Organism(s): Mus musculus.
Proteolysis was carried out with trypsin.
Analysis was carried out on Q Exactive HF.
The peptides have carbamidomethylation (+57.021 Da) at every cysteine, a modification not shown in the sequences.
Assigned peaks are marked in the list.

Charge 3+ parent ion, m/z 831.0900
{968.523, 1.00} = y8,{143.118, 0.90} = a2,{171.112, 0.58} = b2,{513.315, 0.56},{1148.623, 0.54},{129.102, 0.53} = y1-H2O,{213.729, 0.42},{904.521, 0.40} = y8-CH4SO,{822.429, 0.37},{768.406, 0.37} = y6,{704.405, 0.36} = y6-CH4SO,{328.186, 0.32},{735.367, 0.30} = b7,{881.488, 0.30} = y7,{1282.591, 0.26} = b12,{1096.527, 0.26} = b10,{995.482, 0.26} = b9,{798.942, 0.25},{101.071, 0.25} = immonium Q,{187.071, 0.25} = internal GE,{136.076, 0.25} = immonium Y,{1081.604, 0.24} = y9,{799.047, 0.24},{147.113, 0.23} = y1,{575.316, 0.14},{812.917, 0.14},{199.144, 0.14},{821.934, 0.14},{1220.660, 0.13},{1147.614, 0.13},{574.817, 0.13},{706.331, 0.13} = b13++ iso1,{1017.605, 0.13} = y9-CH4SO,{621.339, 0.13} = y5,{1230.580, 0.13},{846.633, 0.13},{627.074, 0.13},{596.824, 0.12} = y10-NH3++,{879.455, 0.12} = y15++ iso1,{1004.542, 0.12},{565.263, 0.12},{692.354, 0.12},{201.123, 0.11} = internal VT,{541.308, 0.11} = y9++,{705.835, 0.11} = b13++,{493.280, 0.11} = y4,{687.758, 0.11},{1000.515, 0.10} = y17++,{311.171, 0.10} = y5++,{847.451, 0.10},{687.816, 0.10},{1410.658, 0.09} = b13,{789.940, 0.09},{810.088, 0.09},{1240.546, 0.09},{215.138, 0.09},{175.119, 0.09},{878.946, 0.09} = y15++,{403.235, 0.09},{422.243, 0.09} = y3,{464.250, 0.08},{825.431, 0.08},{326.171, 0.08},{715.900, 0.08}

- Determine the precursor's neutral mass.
  Using (m/z − 1.00728) × 3, the mass is 2490.248 Da.

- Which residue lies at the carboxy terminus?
  K, lysine.

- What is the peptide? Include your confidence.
  AVTGYKDPYTGEQISLFQAM[Oxidation]KK
Match probability: 99%
Other contenders: -